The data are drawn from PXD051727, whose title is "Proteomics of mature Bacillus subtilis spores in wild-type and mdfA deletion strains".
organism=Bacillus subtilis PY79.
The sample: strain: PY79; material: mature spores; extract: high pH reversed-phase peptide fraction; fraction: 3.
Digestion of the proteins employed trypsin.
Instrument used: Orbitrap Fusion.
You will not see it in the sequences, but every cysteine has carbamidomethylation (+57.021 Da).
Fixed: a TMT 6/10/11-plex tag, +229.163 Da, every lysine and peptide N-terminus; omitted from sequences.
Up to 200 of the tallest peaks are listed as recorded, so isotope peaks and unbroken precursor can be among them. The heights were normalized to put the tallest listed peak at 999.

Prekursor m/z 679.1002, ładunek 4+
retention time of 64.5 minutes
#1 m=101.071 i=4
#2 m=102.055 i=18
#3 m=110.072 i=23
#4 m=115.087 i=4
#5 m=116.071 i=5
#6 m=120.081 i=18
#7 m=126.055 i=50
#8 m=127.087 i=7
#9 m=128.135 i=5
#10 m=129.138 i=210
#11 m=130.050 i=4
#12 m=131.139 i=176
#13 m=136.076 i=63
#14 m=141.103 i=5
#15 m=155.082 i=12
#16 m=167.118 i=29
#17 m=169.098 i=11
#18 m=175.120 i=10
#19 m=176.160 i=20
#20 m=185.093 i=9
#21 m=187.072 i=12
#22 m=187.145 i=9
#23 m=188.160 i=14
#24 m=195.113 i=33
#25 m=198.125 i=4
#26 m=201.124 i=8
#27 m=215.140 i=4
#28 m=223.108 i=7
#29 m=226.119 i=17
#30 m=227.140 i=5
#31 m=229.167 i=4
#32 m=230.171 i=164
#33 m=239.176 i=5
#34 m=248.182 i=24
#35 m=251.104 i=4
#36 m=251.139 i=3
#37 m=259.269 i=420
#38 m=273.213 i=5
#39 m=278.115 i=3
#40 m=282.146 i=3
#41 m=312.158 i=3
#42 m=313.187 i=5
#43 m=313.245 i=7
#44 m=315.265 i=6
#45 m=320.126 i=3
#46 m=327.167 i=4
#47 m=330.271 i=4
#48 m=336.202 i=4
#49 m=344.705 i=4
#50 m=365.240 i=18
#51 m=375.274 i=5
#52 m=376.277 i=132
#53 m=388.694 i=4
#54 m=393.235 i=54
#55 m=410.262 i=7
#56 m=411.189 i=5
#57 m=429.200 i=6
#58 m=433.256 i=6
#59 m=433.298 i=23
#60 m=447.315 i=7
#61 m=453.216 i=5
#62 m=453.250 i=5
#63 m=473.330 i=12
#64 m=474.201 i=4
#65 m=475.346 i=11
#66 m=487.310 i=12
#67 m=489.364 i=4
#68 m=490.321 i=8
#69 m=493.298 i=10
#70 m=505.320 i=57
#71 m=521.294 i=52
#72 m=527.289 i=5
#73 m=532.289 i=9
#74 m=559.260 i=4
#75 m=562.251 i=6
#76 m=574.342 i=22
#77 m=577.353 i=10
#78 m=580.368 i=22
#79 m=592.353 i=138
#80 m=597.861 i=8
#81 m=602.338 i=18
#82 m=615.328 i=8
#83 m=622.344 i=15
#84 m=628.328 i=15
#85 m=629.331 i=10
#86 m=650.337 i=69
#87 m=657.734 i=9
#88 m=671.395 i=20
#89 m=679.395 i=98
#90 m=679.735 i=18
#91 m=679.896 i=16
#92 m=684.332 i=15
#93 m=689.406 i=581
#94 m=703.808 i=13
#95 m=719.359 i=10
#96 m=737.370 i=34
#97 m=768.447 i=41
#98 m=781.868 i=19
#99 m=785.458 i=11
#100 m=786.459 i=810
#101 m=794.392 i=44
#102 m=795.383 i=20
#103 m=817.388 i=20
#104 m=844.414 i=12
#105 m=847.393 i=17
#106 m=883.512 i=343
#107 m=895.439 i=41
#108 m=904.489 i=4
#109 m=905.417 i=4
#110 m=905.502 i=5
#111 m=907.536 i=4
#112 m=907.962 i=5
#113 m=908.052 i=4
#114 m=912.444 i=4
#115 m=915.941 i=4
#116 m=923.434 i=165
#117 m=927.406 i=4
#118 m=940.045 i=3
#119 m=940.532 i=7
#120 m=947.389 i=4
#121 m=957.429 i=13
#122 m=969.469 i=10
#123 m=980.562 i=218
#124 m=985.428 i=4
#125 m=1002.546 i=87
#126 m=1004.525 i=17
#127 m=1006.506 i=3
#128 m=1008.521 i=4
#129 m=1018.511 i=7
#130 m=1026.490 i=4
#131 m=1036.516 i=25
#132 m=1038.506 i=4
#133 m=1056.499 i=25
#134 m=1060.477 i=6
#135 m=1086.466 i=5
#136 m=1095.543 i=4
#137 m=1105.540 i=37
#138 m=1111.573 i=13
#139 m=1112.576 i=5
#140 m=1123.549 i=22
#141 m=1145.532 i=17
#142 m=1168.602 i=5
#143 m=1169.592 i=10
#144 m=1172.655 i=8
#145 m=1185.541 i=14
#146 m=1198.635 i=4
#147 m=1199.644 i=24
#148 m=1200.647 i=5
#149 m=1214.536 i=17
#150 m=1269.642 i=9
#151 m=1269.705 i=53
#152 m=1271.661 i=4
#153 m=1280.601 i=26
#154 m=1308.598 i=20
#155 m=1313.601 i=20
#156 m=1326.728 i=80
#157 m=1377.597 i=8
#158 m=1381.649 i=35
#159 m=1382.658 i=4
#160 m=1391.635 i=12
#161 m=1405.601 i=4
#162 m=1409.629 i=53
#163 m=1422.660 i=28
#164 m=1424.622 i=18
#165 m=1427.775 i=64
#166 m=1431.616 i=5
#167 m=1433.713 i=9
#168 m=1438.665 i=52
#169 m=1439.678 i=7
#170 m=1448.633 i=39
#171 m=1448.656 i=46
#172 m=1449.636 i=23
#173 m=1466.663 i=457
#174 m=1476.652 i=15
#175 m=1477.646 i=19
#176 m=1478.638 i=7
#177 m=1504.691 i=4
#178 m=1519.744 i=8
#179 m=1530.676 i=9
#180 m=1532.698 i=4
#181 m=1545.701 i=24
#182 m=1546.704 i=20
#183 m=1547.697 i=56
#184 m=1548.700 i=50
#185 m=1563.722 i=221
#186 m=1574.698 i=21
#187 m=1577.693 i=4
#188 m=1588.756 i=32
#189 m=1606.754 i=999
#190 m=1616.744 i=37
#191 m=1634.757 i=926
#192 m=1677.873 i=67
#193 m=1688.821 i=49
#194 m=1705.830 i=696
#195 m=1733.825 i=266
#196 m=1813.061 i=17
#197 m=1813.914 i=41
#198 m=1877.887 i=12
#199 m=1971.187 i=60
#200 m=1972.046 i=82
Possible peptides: unassigned